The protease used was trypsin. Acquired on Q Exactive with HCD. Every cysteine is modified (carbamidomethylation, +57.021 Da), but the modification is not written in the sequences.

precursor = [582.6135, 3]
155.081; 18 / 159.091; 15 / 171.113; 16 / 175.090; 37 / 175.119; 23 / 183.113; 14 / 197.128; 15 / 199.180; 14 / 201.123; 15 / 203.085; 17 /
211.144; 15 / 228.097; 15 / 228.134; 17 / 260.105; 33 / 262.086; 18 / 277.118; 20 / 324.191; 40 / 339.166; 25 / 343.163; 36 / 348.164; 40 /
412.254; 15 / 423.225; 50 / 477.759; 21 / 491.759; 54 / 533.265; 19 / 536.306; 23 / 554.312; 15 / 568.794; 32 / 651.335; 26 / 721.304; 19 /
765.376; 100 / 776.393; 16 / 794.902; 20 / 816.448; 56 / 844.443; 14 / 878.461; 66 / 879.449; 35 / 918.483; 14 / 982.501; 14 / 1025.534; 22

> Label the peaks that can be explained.
- y3 +FEK, 423.225
- y4 +I, 536.306
- y5 +D, 651.335
- y6 +N, 765.376
- y7 +I, 878.461
- y8 +F, 1025.534
- b2 +AM, 203.085
- b3 +G, 260.105
- b7, 721.304
- a2, 175.090
- int(IND), 343.163

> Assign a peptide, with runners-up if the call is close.
1) AMGIM(+15.99)NSFINDIFEK (99%)

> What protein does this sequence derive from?
Histone H2B (HIS2B, P93354, Nicotiana tabacum), residues 80 to 94; it is shared, with other genes numbering 23.

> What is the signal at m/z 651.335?
It is y5 at m/z 651.335: the last 5 residues (DIFEK), charge 1+.